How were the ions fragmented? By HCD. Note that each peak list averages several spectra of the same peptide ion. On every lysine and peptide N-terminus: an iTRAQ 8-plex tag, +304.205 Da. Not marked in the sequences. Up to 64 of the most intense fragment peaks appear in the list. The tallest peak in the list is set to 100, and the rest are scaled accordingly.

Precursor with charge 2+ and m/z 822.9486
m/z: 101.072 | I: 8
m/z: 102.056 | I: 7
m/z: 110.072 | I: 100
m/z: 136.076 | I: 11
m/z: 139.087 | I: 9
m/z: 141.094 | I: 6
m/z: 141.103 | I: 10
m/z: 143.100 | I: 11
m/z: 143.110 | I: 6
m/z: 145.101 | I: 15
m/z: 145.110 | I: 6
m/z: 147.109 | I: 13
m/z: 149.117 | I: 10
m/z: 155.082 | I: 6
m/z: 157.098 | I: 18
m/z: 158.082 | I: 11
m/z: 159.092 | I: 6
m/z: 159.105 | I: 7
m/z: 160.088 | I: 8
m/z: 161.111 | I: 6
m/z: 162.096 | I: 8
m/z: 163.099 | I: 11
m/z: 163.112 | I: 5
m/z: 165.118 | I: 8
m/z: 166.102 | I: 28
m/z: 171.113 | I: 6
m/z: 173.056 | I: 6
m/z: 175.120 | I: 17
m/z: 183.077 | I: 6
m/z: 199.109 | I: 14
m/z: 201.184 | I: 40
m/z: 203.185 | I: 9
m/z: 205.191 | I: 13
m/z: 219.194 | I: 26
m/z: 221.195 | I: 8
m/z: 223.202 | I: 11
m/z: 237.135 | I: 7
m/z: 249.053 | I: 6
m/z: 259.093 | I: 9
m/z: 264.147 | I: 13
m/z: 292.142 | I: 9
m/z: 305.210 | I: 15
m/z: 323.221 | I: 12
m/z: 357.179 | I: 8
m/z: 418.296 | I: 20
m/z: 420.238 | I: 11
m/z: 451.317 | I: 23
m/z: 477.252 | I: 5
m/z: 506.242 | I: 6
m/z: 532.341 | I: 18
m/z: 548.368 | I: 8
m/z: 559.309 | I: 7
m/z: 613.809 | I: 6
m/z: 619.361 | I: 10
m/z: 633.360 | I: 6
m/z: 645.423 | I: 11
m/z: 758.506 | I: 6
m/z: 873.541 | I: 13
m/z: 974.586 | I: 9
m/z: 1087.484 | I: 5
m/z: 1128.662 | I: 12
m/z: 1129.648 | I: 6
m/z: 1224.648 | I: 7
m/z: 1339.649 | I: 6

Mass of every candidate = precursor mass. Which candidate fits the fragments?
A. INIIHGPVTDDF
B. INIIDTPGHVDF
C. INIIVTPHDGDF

Candidate B. Match counts for b and y ions: 4 for A, 8 for B and 4 for C.

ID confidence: 99%
Peak identities: 110.072 is imm. H | 418.296 is b1 | 532.341 is b2 | 305.210 is tag ion | 873.541 is b5 | 1128.662 is b8 | 645.423 is b3 | 974.586 is b6 | 292.142 is int. PGH | 506.242 is int. PGHVD | 633.360 is b9++ | 758.506 is b4 | 1129.648 is b8 isotope